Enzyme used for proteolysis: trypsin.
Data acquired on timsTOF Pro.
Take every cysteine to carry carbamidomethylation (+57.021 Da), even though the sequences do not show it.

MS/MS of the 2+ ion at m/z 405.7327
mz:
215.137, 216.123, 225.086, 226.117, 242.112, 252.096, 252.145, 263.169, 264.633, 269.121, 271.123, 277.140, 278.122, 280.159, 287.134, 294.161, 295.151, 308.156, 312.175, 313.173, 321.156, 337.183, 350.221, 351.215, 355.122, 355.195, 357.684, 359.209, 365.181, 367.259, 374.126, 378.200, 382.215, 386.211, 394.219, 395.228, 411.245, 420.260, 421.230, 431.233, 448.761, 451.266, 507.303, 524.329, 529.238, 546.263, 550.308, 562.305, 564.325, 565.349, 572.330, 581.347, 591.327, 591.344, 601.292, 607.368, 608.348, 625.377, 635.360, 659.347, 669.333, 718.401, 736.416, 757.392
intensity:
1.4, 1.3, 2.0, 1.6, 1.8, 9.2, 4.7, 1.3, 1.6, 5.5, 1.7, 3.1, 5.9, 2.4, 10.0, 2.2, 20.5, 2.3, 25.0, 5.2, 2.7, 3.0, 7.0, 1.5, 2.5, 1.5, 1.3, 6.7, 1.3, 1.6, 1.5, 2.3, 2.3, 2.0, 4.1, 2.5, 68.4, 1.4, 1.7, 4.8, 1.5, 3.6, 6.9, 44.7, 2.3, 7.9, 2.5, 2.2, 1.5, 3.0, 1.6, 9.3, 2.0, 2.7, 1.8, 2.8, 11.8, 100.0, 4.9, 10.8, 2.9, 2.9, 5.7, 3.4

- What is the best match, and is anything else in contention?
  GQTLVHR - firm, 99%

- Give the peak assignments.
  215.137 internal-TL, 269.121 b(3)-18, 287.134 b(3), 295.151 y(2)-17, 312.175 y(2), 350.221 internal-LVH, 394.219 y(3)-17, 411.245 y(3), 451.266 internal-TLVH, 507.303 y(4)-17, 524.329 y(4), 607.368 y(5)-18, 608.348 y(5)-17, 625.377 y(5)

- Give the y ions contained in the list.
  y2, y3, y4 and y5.